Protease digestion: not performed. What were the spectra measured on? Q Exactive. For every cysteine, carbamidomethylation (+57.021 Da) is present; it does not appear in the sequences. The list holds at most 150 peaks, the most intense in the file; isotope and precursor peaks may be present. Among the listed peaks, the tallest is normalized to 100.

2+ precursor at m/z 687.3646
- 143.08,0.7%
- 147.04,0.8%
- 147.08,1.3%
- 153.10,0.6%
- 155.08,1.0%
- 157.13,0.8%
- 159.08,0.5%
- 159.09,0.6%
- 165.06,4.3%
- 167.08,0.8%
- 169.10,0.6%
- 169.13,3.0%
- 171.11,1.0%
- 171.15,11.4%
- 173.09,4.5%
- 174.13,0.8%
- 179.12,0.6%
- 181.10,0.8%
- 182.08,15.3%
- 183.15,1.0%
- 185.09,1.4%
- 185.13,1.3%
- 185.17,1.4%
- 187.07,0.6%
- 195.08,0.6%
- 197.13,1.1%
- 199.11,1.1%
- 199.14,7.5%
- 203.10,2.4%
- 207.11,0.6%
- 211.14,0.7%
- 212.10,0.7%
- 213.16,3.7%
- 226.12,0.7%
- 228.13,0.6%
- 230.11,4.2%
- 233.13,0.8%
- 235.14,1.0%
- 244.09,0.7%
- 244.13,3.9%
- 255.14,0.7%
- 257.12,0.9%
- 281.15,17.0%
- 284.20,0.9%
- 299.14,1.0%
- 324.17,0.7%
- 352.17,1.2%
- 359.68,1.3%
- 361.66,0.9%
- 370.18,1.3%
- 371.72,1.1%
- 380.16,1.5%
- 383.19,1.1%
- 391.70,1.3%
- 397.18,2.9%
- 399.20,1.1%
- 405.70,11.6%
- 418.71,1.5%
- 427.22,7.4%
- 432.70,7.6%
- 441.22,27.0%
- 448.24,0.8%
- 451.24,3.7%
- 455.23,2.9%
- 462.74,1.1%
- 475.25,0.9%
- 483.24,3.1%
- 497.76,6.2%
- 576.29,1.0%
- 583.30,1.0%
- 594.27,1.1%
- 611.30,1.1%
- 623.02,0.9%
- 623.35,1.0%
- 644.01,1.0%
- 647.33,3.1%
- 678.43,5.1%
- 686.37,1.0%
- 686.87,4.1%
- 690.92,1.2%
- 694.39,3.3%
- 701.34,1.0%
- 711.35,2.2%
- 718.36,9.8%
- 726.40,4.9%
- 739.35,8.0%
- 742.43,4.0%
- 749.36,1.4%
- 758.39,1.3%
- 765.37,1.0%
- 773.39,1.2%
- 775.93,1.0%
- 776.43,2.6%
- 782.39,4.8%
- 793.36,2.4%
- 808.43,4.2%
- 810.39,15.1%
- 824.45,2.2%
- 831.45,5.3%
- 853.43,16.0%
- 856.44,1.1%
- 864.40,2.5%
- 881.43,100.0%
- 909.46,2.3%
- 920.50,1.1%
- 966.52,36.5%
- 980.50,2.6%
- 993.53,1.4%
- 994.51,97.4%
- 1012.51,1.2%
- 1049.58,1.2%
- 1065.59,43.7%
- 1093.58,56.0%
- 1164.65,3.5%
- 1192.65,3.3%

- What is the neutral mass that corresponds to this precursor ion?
  It is 1372.715 Da, since (m/z − 1.00728) × 2 gives that value.

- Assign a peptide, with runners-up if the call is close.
  YYRGAQAAIVVY
Confidence: 99%

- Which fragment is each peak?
  y1+ = 182.08, y2+ = 281.15, b3+ = 483.24, b5+ = 611.30, b6+ = 739.35, b6++ = 370.18, b7+ = 810.39, b7++ = 405.70, b8+ = 881.43, b8++ = 441.22, b9+ = 994.51, b9++ = 497.76, b10+ = 1093.58, b11+ = 1192.65, b5-NH3+ = 594.27, b6-NH3++ = 361.66, b7-NH3+ = 793.36, b7-NH3++ = 397.18, b8-NH3+ = 864.40, b8-NH3++ = 432.70, a2+ = 299.14, a5+ = 583.30, a6+ = 711.35, a7+ = 782.39, a8+ = 853.43, a9+ = 966.52, a10+ = 1065.59, a11+ = 1164.65, int AA = 143.08, int AI-CO = 157.13, int VV-CO = 171.15, int AI = 185.13, int IV-CO = 185.17, int VV = 199.14, int IV = 213.16, int GAQ = 257.12, int AIV = 284.20

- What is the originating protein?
  Ras-related protein Rab-5A (Rab5a, Q9CQD1, Mus musculus), residues 89 to 100; the same sequence is also encoded elsewhere (other genes: 2).

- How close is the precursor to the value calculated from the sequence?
  The theoretical m/z is 687.3642, which gives an error of +0.5 ppm.

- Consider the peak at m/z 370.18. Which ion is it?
  The signal at m/z 370.18 is annotated b6++: the first 6 residues (YYRGAQ), charge 2+.

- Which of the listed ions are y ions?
  y1 and y2.